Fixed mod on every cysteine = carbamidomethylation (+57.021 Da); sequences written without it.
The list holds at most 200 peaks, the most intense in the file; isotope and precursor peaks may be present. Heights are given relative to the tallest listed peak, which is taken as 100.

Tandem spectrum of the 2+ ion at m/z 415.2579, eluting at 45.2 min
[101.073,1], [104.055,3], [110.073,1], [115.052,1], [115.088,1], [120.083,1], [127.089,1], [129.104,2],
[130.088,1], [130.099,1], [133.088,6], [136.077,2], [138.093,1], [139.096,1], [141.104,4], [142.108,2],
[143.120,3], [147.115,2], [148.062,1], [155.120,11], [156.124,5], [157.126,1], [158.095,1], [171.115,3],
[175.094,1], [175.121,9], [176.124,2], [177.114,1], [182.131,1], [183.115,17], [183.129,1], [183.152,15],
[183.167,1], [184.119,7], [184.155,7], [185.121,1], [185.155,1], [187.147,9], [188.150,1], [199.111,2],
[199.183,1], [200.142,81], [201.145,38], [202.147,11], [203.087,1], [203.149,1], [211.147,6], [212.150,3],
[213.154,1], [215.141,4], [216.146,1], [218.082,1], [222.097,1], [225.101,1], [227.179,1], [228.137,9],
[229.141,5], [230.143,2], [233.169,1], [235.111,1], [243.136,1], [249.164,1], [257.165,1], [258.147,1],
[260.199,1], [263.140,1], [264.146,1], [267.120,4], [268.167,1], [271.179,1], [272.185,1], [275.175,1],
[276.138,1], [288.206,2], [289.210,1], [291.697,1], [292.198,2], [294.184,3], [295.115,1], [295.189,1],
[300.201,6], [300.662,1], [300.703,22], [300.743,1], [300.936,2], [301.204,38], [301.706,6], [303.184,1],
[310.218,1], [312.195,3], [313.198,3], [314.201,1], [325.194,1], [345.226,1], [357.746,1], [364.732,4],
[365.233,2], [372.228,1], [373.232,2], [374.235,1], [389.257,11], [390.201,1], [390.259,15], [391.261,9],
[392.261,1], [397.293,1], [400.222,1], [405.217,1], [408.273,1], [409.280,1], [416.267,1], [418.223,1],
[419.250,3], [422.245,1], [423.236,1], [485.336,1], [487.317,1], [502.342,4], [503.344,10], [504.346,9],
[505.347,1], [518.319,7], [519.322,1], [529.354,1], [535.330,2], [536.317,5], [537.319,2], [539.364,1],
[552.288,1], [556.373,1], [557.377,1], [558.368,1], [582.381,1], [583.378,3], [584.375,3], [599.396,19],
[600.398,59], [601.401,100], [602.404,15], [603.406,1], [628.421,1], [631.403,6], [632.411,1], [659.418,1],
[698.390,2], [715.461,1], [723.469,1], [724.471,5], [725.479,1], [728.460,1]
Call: TPLVMIR, probability 0.90
Mass error: +14.6 ppm
Observed mass: 828.501 Da
Residues whose order the peaks leave open: none
Peak assignments:
* 175.12 = y1
* 518.32 = y4
* 631.40 = y5
* 364.73 = y6++
* 294.18 = b3-H2O
* 104.06 = imm. M
* 171.12 = a2
* 419.25 = y3
* 312.20 = b3
* 288.21 = y2
* 176.12 = y1 M+1
* 199.11 = b2
* 365.23 = y6++ M+1
* 158.10 = y1-NH3
* 728.46 = y6
* 519.32 = y4 M+1
* 295.19 = b3-H2O M+1
* 632.41 = y5 M+1
* 271.18 = y2-NH3
* 289.21 = y2 M+1

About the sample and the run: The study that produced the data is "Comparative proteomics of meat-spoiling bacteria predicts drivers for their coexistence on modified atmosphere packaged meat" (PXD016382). Digest: trypsin. How were the spectra acquired? On Q Exactive HF-X, using HCD.